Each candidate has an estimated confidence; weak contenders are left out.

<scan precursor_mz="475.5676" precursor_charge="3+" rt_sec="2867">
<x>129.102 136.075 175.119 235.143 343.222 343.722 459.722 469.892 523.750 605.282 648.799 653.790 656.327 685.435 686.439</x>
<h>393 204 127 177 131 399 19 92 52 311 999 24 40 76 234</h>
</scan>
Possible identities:
* KSYQMNPMNRR: 0.99
Modified residues: none; Calculated mass: 1423.6813 Da; Error: -0.2 ppm; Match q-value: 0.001; From protein: Delta-aminolevulinic acid dehydratase (hemB, Q88IT6); Position in protein: 219-229; Precursor neutral mass: 1423.681 Da
What each peak is:
Y immonium: 136.075
y_1: 175.119
y_7^2: 459.722
prec-NH3^3: 469.892
y_8^2: 523.750
y_9^2: 605.282
y_10^2: 648.799
y_5-NH3: 656.327

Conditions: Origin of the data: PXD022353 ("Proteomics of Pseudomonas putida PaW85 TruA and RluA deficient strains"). Organism(s): Pseudomonas putida KT2440. Sample conditions: strain: PaW85 (KT2440 isogenic); material: whole cells; genotype: truA deletion; medium: M9 glucose + casamino acids; time: mid-log phase. For digestion, trypsin was used. Spectra were acquired on LTQ Orbitrap XL.